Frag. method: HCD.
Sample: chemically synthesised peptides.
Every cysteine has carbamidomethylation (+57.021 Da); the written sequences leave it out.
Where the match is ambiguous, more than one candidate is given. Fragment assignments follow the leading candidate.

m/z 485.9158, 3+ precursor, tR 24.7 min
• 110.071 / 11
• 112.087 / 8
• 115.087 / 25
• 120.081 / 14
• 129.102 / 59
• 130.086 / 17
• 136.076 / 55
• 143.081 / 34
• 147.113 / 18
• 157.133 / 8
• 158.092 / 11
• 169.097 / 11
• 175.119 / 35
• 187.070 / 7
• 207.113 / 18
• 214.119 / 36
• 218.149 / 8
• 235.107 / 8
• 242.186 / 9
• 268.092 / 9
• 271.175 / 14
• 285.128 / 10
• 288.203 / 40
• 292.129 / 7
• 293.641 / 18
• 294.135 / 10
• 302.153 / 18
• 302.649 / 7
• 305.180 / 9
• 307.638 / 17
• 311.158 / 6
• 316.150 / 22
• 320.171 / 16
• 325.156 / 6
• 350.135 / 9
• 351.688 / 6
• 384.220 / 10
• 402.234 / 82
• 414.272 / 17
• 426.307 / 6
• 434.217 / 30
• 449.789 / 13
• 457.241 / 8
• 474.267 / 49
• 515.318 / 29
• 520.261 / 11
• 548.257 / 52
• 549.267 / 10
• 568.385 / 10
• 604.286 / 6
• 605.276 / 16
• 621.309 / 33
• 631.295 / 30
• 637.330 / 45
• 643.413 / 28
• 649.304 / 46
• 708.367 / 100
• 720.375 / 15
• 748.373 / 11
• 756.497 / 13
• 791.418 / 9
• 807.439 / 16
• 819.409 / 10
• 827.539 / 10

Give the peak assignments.
175.119 -> y1 +R, 288.203 -> y2 +L, 474.267 -> y4 +GE, 637.330 -> y5 +Y, 708.367 -> y6 +A, 807.439 -> y7 +V, 320.171 -> b2 +RY, 434.217 -> b3 +N, 548.257 -> b4 +N, 649.304 -> b5 +T, 325.156 -> b5(2+), 748.373 -> b6 +V, 819.409 -> b7 +A, 158.092 -> y1-NH3, 271.175 -> y2-NH3, 457.241 -> y4-NH3, 631.295 -> b5-H2O, 316.150 -> b5-H2O(2+), 520.261 -> a4, 621.309 -> a5, 720.375 -> a6, 791.418 -> a7, 187.070 -> GE internal, 207.113 -> AY-CO internal, 235.107 -> AY internal, 292.129 -> AYG internal, 350.135 -> YGE internal, 112.087 -> immonium R-NH3, 136.076 -> immonium Y

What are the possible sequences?
RYNNTVAYGELR
Certainty: confident, 99%

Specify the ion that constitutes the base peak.
The annotation at m/z 708.367 is y6, which stands for the last 6 residues (AYGELR), charge 1+.

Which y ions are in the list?
y1, y2, y4, y5, y6 and y7.

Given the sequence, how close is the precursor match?
The theoretical m/z is 485.9162, which gives an error of -0.7 ppm.

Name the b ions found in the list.
b2, b3, b4, b5, b6 and b7.